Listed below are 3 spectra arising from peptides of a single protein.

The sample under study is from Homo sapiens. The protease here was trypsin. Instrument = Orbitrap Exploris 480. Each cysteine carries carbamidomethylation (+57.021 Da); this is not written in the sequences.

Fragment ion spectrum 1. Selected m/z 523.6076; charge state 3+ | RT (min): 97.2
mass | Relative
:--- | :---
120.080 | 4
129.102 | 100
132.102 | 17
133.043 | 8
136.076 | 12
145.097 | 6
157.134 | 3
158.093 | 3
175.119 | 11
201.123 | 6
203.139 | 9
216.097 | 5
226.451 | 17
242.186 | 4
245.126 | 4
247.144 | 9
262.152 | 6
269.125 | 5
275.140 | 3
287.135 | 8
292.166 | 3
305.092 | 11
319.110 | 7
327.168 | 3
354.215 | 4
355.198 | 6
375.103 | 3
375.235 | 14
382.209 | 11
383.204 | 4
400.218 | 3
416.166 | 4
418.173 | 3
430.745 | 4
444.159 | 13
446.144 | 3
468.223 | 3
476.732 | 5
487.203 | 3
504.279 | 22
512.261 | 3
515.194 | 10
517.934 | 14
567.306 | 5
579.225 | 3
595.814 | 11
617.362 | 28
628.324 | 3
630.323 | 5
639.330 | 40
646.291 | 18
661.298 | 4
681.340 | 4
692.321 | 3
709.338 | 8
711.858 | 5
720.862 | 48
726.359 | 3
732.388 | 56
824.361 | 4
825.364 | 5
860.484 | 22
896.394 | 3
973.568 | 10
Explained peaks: y1 at 175.119; y2 at 262.152; y3 at 375.235; y4 at 504.279; y5 at 617.362; y6 at 732.388; y7 at 860.484; y7++ at 430.745; y8 at 973.568; y9++ at 567.306; y10++ at 595.814; y11++ at 639.330; y12++ at 720.862; b2 at 292.166; b6 at 709.338; b8++ at 476.732; y1-NH3 at 158.093; y2-NH3 at 245.126; y11-H2O++ at 630.323; y12-H2O++ at 711.858; b2-NH3 at 275.140; b5-NH3 at 579.225; b8-NH3++ at 468.223; a6 at 681.340; prec-NH3+++ at 517.934; int IS at 201.123; int LK at 242.186; int SGC at 305.092; int SGCL at 418.173; imm(C(cam)) at 133.043; imm(Y) at 136.076
Interpretation: KYSGCLKDIEISR (confidence 99%)

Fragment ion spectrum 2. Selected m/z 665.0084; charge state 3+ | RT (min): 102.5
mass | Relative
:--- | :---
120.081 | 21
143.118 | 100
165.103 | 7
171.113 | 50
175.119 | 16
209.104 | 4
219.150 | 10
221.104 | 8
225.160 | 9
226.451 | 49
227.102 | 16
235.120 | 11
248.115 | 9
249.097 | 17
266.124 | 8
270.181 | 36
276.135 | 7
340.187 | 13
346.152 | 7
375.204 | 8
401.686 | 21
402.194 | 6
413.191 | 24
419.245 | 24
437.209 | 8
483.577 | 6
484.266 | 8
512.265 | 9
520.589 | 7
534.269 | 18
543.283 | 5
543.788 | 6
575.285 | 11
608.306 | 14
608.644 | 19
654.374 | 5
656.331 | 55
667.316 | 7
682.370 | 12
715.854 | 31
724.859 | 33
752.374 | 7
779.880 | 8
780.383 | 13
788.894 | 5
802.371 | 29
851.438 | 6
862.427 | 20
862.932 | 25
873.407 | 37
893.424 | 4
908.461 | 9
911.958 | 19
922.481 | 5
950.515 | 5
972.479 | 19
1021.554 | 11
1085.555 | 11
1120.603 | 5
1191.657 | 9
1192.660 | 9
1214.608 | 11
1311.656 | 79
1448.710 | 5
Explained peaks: y1 at 175.119; y3 at 419.245; y4 at 534.269; y6 at 802.371; y6++ at 401.686; y7 at 873.407; y7++ at 437.209; y8 at 972.479; y9 at 1085.555; y9++ at 543.283; y10 at 1214.608; y11 at 1311.656; y11++ at 656.331; y12 at 1448.710; y12++ at 724.859; y13++ at 788.894; y14++ at 862.427; y14+++ at 575.285; y15++ at 911.958; y15+++ at 608.306; b2 at 171.113; b3 at 270.181; b6 at 682.370; b8 at 908.461; b9 at 1021.554; b10 at 1120.603; b11 at 1191.657; y12-H2O++ at 715.854; y13-H2O++ at 779.880; y13-NH3++ at 780.383; a2 at 143.118; a6 at 654.374; int AH at 209.104; int PE at 227.102; int HP at 235.120; int QH at 266.124; int FQ at 276.135; int PEI at 340.187; int VFQ at 375.204; int FQH at 413.191; int VFQH at 512.265; imm(F) at 120.081; y9++ 13C at 543.788; y15+++ 13C at 608.644; y14++ 13C at 862.932; b11 13C at 1192.660
Interpretation: GIVFQHPEIVAHMDLMR (confidence 99%)

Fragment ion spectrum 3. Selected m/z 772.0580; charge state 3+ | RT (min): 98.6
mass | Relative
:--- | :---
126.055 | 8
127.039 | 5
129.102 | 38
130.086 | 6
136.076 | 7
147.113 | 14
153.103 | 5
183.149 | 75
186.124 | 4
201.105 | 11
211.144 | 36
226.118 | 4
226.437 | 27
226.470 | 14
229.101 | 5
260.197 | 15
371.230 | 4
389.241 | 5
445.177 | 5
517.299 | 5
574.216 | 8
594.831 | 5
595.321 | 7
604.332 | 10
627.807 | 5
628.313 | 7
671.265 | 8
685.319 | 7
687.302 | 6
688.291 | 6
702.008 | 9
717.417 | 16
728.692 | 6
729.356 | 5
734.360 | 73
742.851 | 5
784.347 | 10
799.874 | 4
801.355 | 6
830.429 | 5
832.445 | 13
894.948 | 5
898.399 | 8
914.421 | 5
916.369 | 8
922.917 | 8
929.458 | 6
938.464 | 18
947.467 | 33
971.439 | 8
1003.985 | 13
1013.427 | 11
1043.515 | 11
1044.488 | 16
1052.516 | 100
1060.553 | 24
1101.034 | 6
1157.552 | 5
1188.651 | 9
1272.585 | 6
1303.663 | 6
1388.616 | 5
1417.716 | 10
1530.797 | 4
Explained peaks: y1 at 147.113; y2 at 260.197; y3 at 389.241; y4 at 517.299; y5 at 604.332; y6 at 717.417; y7 at 832.445; y8 at 947.467; y9 at 1060.553; y10 at 1188.651; y10++ at 594.831; y11 at 1303.663; y12 at 1417.716; y13 at 1530.797; y14++ at 830.429; y15++ at 894.948; y16++ at 938.464; y17++ at 1003.985; y18++ at 1052.516; y18+++ at 702.008; y19++ at 1101.034; y19+++ at 734.360; b2 at 211.144; b7 at 784.347; b11++ at 627.807; y1-H2O at 129.102; y1-NH3 at 130.086; y3-H2O at 371.230; y8-H2O at 929.458; y9-NH3 at 1043.515; a2 at 183.149; int PM-CO at 201.105; int PM at 229.101; int PMSE at 445.177; int PMSEE at 574.216; int PMSEEL at 687.302; b11++ 13C at 628.313
Interpretation: LPPMSEELNDKIDDLSQEIK (confidence 99%)

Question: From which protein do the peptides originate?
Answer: Laminin subunit alpha-2 (LAMA2, P24043).